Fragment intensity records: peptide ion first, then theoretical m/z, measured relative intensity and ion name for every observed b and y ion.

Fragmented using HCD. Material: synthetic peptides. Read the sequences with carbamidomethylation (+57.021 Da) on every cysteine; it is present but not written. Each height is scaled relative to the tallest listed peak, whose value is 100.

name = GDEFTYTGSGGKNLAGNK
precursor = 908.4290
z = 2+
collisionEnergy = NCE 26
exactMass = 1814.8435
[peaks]
147.113; 8 [y1]
173.056; 8 [b2]
261.156; 12 [y2]
302.098; 31 [b3]
318.177; 39 [y3]
389.214; 24 [y4]
449.167; 16 [b4]
502.298; 11 [y5]
550.214; 35 [b5]
552.294; 9 [y12^2]
616.341; 17 [y6]
633.826; 31 [y13^2]
684.349; 44 [y14^2]
713.278; 17 [b6]
744.436; 3 [y7]
749.844; 3 [b15^2]
757.884; 40 [y15^2]
801.458; 9 [y8]
814.325; 19 [b7]
822.405; 71 [y16^2]
835.376; 4 [b17^2]
858.479; 40 [y9]
871.347; 7 [b8]
945.511; 31 [y10]
958.379; 3 [b9]
1002.533; 99 [y11]
1103.580; 100 [y12]
1200.517; 5 [b12]
1266.644; 51 [y13]
1314.560; 3 [b13]
1367.691; 29 [y14]
1427.644; 8 [b14]
1498.681; 11 [b15]
1555.702; 3 [b16]
//

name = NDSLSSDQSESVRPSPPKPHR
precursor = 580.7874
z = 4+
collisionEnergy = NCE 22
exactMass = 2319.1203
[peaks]
230.077; 31 [b2]
317.109; 10 [b3]
430.193; 6 [b4]
517.225; 3 [b5]
534.622; 3 [y14^3]
572.964; 7 [y15^3]
601.975; 31 [y16^3]
629.362; 3 [y11^2]
630.985; 100 [y17^3]
668.680; 35 [y18^3]
693.884; 1 [y12^2]
697.691; 57 [y19^3]
736.033; 7 [y20^3]
737.400; 4 [y13^2]
858.942; 3 [y15^2]
902.458; 6 [y16^2]
945.974; 7 [y17^2]
//

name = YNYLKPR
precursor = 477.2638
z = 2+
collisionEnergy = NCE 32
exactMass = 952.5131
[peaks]
175.119; 12 [y1]
257.179; 2 [y4^2]
272.172; 57 [y2]
278.114; 93 [b2]
338.711; 33 [y5^2]
395.732; 39 [y6^2]
400.267; 59 [y3]
441.177; 20 [b3]
513.351; 85 [y4]
676.414; 100 [y5]
790.457; 39 [y6]
//

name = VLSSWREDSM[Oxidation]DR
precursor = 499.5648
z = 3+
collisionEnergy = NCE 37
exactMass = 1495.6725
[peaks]
175.119; 86 [y1]
213.160; 31 [b2]
290.146; 10 [y2]
524.213; 21 [y4]
555.735; 7 [y8^2]
599.251; 14 [y9^2]
639.240; 7 [y5]
642.767; 100 [y10^2]
699.309; 34 [y11^2]
768.283; 7 [y6]
//

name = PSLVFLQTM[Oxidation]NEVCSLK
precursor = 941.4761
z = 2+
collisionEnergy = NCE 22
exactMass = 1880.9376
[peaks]
147.113; 20 [y1]
185.092; 4 [b2]
260.197; 10 [y2]
298.176; 37 [b3]
347.229; 30 [y3]
397.245; 86 [b4]
507.260; 54 [y4]
544.313; 69 [b5]
606.328; 26 [y5]
657.397; 73 [b6]
735.371; 12 [y6]
743.357; 5 [y12^2]
785.456; 69 [b7]
792.892; 16 [y13^2]
849.413; 43 [y7]
892.950; 5 [y15^2]
996.449; 35 [y8]
1033.539; 14 [b9]
1097.497; 91 [y9]
1225.555; 100 [y10]
1276.624; 15 [b11]
1338.639; 60 [y11]
1375.693; 23 [b12]
1485.708; 60 [y12]
1535.723; 11 [b13]
1622.755; 4 [b14]
//

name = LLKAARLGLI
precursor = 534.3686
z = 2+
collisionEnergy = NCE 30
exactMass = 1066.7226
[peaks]
132.102; 7 [y1]
227.175; 17 [b2]
245.186; 2 [y2]
355.270; 3 [b3]
412.279; 6 [b8^2]
415.292; 1 [y4]
421.285; 100 [y8^2]
426.307; 7 [b4]
468.821; 13 [b9^2]
477.827; 30 [y9^2]
571.393; 4 [y5]
642.430; 23 [y6]
653.446; 1 [b6]
713.467; 74 [y7]
823.551; 3 [b8]
841.562; 57 [y8]
936.635; 3 [b9]
954.646; 3 [y9]
//